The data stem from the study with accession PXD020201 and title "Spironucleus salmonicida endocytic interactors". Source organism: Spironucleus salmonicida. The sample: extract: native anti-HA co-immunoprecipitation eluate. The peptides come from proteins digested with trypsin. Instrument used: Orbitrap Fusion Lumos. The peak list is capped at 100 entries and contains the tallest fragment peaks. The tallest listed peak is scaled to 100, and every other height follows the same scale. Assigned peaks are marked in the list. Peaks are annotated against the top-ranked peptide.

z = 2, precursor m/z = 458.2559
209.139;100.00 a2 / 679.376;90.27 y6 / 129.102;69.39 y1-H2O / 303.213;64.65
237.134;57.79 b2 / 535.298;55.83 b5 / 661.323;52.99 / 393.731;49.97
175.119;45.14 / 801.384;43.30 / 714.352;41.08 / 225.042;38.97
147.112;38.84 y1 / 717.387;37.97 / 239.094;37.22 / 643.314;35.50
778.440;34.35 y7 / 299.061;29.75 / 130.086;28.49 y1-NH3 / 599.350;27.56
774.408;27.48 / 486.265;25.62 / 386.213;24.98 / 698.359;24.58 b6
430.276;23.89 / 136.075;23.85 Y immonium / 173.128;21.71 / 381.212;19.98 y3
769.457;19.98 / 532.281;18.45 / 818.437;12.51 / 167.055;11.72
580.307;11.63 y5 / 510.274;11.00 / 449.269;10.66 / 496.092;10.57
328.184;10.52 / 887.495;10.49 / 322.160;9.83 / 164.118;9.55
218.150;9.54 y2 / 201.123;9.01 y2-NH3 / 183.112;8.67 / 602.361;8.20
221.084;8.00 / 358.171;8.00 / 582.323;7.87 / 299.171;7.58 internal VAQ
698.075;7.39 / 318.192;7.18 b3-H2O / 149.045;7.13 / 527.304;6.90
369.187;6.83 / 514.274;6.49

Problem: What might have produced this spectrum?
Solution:
1. HVVAQYAK (confident, 99%)

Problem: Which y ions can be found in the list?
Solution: y1, y2, y3, y5, y6 and y7.

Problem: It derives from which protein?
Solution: Axoneme central apparatus protein (SS50377_10027, V6M803), residues 432 to 439.